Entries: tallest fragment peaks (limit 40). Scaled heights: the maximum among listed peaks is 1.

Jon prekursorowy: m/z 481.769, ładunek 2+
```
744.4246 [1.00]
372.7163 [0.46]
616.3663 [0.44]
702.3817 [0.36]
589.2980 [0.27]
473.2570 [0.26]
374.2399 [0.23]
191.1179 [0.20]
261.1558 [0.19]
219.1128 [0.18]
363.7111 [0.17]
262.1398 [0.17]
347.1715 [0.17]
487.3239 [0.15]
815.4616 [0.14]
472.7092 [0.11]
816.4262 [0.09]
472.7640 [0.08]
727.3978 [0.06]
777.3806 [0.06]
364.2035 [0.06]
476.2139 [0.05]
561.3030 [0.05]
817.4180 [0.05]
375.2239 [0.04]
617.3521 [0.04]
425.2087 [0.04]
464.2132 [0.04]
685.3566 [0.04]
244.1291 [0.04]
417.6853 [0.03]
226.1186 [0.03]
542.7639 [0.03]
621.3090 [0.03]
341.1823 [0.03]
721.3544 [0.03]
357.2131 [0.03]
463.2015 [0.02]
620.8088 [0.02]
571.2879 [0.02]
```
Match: FAQEIINK
Assignment confidence: confident
Modified residues: none
Elemental formula: C44H71N11O13
Calculated mass: 961.5233 Da
Share of listed intensity explained: 86%
Cleavages seen: 7 of 7
Assignments: a2 at 191.1179; b2 at 219.1128; y2-NH3 at 244.1291; y2 at 261.1558; b3 at 347.1715; y3-NH3 at 357.2131; y6-H2O++ at 363.7111; y6-NH3++ at 364.2035; y6++ at 372.7163; y3 at 374.2399; parent-H2O++ at 472.7640; parent-NH3++ at 473.2570; b4 at 476.2139; y4 at 487.3239; a5 at 561.3030; b5-H2O at 571.2879; b5 at 589.2980; y5 at 616.3663; b6-NH3 at 685.3566; b6 at 702.3817; y6-NH3 at 727.3978; y6 at 744.4246; y7 at 815.4616; b7 at 816.4262

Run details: The sample under study is from Salmonella enterica subsp. enterica serovar Typhimurium str. LT2. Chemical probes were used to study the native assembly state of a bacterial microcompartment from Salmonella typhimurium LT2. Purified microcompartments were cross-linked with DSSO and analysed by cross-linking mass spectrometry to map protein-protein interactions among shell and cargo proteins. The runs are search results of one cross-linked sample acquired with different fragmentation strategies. Sample details: strain: LT2; treatment: DSSO cross-linker. Enzyme used for proteolysis: trypsin. Spectra were recorded on Orbitrap Fusion Lumos using CID fragmentation.